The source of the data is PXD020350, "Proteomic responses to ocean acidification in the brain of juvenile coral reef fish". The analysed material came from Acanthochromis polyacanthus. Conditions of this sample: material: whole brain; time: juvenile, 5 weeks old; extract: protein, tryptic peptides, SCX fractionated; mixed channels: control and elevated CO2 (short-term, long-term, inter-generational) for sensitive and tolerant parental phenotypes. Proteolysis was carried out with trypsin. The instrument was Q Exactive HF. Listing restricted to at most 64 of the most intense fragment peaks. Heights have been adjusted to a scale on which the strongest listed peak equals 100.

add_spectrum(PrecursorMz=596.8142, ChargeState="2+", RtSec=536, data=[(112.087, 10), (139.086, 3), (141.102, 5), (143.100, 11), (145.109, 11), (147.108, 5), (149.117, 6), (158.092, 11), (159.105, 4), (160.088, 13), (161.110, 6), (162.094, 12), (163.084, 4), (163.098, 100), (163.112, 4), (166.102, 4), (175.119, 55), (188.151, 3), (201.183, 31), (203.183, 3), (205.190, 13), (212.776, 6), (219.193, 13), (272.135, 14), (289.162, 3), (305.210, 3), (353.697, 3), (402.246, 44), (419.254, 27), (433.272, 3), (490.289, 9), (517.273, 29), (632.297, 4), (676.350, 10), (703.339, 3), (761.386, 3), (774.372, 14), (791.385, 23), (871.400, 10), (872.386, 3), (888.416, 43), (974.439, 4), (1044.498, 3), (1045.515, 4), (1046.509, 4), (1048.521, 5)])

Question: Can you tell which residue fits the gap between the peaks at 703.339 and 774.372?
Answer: The distance between the peaks is 71.033, which fits the residue mass of alanine (A), 71.037.

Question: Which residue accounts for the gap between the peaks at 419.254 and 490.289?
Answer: The distance between the peaks is 71.035, which fits the residue mass of alanine (A), 71.037.

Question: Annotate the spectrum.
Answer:
* 175.119 = y1
* 289.162 = y2
* 402.246 = y3
* 517.273 = y4
* 632.297 = y5
* 703.339 = y6
* 774.372 = y7
* 419.254 = b1
* 490.289 = b2
* 676.350 = b4
* 791.385 = b5
* 158.092 = y1-NH3
* 272.135 = y2-NH3
* 112.087 = imm(R-NH3)
* 305.210 = intact tag

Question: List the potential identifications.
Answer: (+304.21)-NAADDINR
Match confidence: 99%
Close rivals: -